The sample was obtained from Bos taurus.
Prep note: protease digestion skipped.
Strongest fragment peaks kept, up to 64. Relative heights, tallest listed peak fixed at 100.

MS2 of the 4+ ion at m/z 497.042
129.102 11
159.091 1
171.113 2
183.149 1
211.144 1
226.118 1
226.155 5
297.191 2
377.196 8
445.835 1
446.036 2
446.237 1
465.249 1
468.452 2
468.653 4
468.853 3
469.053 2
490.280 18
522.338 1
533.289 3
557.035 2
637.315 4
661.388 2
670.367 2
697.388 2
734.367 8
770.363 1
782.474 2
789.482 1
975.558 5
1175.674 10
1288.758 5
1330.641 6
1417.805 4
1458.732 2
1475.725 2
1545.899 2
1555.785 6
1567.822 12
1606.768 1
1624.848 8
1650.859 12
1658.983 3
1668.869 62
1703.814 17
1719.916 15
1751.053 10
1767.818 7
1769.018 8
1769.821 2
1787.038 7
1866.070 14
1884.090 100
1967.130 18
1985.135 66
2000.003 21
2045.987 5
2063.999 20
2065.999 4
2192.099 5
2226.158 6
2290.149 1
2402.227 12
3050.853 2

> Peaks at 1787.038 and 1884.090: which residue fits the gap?
The spacing comes out at 97.052. That corresponds to proline (P), residue mass 97.053.

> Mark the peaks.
{"533.289": "y5", "661.388": "y6", "789.482": "y7", "975.558": "y8", "1175.674": "y10", "1288.758": "y11", "1417.805": "y12", "1545.899": "y13", "1658.983": "y14", "1787.038": "y15", "1884.090": "y16", "697.388": "b6", "1769.018": "y15-H2O", "1866.070": "y16-H2O", "171.113": "a2", "1985.135": "parent", "159.091": "imm W"}

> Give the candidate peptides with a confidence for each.
1. TPQIKEISLWKKTGLKD (0.99)